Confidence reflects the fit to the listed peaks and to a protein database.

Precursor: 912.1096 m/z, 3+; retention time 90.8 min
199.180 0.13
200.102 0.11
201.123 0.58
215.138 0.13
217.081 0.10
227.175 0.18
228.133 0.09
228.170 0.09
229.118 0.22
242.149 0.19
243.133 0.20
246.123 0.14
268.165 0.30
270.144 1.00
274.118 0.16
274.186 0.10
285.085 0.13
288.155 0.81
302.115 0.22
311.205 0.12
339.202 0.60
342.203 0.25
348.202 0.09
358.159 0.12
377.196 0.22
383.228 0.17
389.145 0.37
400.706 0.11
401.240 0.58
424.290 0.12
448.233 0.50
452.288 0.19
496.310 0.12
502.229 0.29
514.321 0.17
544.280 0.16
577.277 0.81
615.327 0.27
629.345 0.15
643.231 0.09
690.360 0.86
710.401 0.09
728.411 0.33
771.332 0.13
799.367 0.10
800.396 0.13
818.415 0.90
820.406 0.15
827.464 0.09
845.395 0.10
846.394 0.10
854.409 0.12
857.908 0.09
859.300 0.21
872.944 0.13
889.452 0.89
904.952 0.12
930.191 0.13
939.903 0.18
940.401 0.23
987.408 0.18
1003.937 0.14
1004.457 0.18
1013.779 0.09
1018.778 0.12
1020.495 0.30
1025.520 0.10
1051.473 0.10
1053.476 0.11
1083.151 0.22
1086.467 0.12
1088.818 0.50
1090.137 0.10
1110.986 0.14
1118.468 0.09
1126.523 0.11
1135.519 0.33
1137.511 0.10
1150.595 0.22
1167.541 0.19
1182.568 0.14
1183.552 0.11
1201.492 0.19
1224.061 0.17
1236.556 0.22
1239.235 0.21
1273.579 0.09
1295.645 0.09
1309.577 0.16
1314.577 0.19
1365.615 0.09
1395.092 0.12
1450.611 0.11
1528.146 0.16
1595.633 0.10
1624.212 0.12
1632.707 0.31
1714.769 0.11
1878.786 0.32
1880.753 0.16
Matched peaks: 274.186 y2 +VR; 377.196 y3 +C; 448.233 y4 +A; 577.277 y5 +E; 690.360 y6 +L; 818.415 y7 +Q; 889.452 y8 +A; 1020.495 y9 +M; 1135.519 y10 +D; 1236.556 y11 +T; 1365.615 y12 +E; 1878.786 y16; 939.903 y16^2+; 1003.937 y17^2+ +K; 1053.476 y18^2+ +V; 1110.986 y19^2+ +D; 1167.541 y20^2+ +L; 1224.061 y21^2+ +L; 288.155 b3 +SSI; 401.240 b4 +L; 514.321 b5 +L; 629.345 b6 +D; 728.411 b7 +V; 800.396 b14^2+; 857.908 b15^2+ +D; 400.706 y7-H2O^2+; 502.229 y9-NH3^2+; 270.144 b3-H2O; 383.228 b4-H2O; 496.310 b5-H2O; 710.401 b7-H2O; 199.180 internal IL-CO; 200.102 internal AQ; 201.123 internal SI; 215.138 internal LE-CO; 217.081 internal TD; 227.175 internal IL; 228.170 internal VK; 229.118 internal LD; 242.149 internal QL; 243.133 internal LE; 274.118 internal WD-CO; 302.115 internal WD; 342.203 internal LLD; 643.231 internal PWDDE; 940.401 y16^2+ M+1
Putative peptide: SSILLDVKPWDDETDMAQLEACVR
P(correct): 0.99
Modifications: none; Calculated monoisotopic mass: 2733.2990 Da; Precursor mass error: +2.9 ppm; Matched intensity: 61%; Bonds covered: 17 of 23; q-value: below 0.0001; Protein: Elongation factor 1-delta (EEF1D, P29692); Protein positions: 196-219; Species: Homo sapiens; Residues the ladder does not order: S1-I3, P9-D12, V23-R24

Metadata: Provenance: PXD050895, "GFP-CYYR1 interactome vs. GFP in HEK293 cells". Sample from Homo sapiens. Protease used: trypsin. Instrument: Q Exactive HF-X; fragmentation: HCD.